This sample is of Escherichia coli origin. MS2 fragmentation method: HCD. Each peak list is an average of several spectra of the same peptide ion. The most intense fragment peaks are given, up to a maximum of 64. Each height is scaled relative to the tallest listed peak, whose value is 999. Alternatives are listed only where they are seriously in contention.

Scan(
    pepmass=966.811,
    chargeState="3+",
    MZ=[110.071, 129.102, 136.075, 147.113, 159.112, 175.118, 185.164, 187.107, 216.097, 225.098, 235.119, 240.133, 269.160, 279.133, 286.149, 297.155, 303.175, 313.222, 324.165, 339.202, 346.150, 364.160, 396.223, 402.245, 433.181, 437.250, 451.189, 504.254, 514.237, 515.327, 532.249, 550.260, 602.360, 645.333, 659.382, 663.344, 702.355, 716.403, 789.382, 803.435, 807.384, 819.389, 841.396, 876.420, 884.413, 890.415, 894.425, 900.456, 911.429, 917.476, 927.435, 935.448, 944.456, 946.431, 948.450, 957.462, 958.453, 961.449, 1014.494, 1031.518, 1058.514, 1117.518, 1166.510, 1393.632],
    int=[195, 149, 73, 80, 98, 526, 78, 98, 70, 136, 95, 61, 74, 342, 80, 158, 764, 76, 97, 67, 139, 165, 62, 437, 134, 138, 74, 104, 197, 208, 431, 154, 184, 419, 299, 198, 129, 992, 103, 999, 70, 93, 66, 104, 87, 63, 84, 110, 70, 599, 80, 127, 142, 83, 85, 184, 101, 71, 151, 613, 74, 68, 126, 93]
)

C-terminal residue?
Arginine, written R.

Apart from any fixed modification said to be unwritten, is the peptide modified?
No modifications to list.

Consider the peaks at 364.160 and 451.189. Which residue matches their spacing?
The gap comes to 87.029. The residue that fits is serine (S), residue mass 87.032.

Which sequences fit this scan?
EPHSVIGSSCIGASVIGGICNNSGGSLVQR (99%)

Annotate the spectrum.
immonium H = 110.071; int. SV-28 = 159.112; y1 = 175.118; int. SV = 187.107; int. GAS = 216.097; int. HS = 225.098; int. PH = 235.119; y2-17 = 286.149; y2 = 303.175; int. HSV = 324.165; b3-18 = 346.150; b3 = 364.160; y3 = 402.245; b4-18 = 433.181; int. HSVI = 437.250; b4 = 451.189; y4 = 515.327; b5-18 = 532.249; b5 = 550.260; y5 = 602.360; b6-18 = 645.333; y6 = 659.382; b6 = 663.344; b7-18 = 702.355; y7 = 716.403; b8-18 = 789.382; y8 = 803.435; b9-18 = 876.420; b9 = 894.425; y9-17 = 900.456; y9 = 917.476; y10-17 = 1014.494; y10 = 1031.518